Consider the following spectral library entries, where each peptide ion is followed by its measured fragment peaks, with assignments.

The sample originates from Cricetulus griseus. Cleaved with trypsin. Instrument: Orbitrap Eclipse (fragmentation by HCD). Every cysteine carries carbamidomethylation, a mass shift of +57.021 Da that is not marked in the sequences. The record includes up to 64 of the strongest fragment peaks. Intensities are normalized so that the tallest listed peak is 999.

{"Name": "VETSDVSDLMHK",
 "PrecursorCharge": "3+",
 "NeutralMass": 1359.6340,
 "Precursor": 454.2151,
 "mz": [143.118,147.112,156.077,161.092,175.119,182.082,183.149,185.091,187.106,189.086,199.180,200.140,201.122,211.144,221.091,229.117,266.159,269.111,284.171,286.103,289.558,292.648,298.661,304.114,415.146,415.211,516.244,528.290,533.328,566.769,567.261,584.254,589.368,633.981,643.323,688.424,694.347,696.390,702.371,712.341,727.432,730.352,745.456,809.475,829.421,944.448,945.433,1031.469],
 "h": [126,271,81,145,107,85,899,160,101,83,111,87,728,360,85,191,104,93,323,235,70,68,75,309,156,296,157,119,230,129,107,95,249,83,238,98,142,999,83,119,120,722,212,540,108,270,122,102],
 "label": ["","y1","","","","","","","","","","","a2","","","b2","y2-H2O","","y2","int(TSD-H2O)","","","","int(TSD)","","y3","y9++","y4","","y10++","","","","","y5","","","","","y6-H2O","","y6","","","y7","y8","","y9"]}
Assignment confidence: 0.99